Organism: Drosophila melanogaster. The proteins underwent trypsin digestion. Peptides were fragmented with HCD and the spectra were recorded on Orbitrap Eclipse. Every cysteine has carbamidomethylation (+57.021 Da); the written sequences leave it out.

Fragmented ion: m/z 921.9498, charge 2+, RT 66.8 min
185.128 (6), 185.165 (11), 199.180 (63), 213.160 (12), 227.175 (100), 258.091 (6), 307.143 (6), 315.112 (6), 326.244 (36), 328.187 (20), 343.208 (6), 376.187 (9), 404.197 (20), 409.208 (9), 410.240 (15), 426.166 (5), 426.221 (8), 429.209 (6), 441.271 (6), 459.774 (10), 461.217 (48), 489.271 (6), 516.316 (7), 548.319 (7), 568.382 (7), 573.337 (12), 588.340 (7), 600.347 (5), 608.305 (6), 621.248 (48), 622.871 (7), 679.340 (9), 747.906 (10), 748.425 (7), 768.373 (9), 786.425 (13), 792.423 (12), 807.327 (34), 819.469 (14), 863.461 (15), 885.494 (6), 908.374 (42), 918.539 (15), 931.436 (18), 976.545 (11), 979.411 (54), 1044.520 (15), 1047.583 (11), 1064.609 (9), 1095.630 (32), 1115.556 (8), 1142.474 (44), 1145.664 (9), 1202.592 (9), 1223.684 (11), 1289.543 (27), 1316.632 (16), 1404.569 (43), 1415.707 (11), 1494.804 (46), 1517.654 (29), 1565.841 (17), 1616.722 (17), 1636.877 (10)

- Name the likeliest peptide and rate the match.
  LIVLDFYATWCGPCK - high, 99%

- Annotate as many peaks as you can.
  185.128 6 ?
185.165 11 internal IV-CO
199.180 63 a2
213.160 12 internal IV
227.175 100 b2
258.091 6 internal PC
307.143 6 y2
315.112 6 internal CGP
326.244 36 b3
328.187 20 internal VLD
343.208 6 ?
376.187 9 internal LDF
404.197 20 y3
409.208 9 ?
410.240 15 ?
426.166 5 internal DFY
426.221 8 ?
429.209 6 ?
441.271 6 internal IVLD
459.774 10 ?
461.217 48 y4
489.271 6 ?
516.316 7 ?
548.319 7 ?
568.382 7 ?
573.337 12 ?
588.340 7 ?
600.347 5 ?
608.305 6 ?
621.248 48 y5
622.871 7 ?
679.340 9 ?
747.906 10 ?
748.425 7 ?
768.373 9 ?
786.425 13 ?
792.423 12 ?
807.327 34 y6
819.469 14 ?
863.461 15 ?
885.494 6 ?
908.374 42 y7
918.539 15 ?
931.436 18 ?
976.545 11 ?
979.411 54 y8
1044.520 15 ?
1047.583 11 ?
1064.609 9 ?
1095.630 32 ?
1115.556 8 ?
1142.474 44 y9
1145.664 9 ?
1202.592 9 ?
1223.684 11 ?
1289.543 27 y10
1316.632 16 ?
1404.569 43 y11
1415.707 11 ?
1494.804 46 ?
1517.654 29 y12
1565.841 17 ?
1616.722 17 y13
1636.877 10 ?

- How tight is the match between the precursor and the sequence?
  From the calculated m/z, 921.9495, an error of +0.3 ppm follows.

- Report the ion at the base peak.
  The peak at m/z 227.175 belongs to b2, i.e. the first 2 residues (LI), charge 1+.